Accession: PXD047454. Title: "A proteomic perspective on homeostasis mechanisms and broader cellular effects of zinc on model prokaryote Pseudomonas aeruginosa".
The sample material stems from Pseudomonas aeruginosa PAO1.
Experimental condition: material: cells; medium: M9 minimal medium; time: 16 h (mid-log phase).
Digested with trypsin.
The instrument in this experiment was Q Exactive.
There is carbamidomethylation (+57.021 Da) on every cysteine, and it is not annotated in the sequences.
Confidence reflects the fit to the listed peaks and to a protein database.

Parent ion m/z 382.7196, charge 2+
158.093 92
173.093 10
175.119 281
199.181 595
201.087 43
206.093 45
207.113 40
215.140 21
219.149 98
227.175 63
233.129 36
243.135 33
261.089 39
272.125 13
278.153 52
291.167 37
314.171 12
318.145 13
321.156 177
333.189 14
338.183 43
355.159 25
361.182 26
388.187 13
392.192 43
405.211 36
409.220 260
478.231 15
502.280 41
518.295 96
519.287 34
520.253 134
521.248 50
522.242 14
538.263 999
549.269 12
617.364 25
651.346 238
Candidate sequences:
* FVLNGSK (85%)
Modified residues: none
Molecular formula: C35H57N9O10
Error: +2.4 ppm
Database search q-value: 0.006
Measured neutral mass: 763.425 Da
Order not fixed by the main ion series: G5-K7
Peak identities:
158.093 92 n/a
173.093 10 n/a
175.119 281 n/a
199.181 595 n/a
201.087 43 n/a
206.093 45 n/a
207.113 40 n/a
215.140 21 n/a
219.149 98 a2
227.175 63 n/a
233.129 36 n/a
243.135 33 n/a
261.089 39 n/a
272.125 13 n/a
278.153 52 n/a
291.167 37 y3
314.171 12 n/a
318.145 13 n/a
321.156 177 n/a
333.189 14 n/a
338.183 43 n/a
355.159 25 n/a
361.182 26 n/a
388.187 13 y4-NH3
392.192 43 n/a
405.211 36 y4
409.220 260 n/a
478.231 15 n/a
502.280 41 n/a
518.295 96 y5
519.287 34 n/a
520.253 134 n/a
521.248 50 n/a
522.242 14 n/a
538.263 999 n/a
549.269 12 n/a
617.364 25 y6
651.346 238 n/a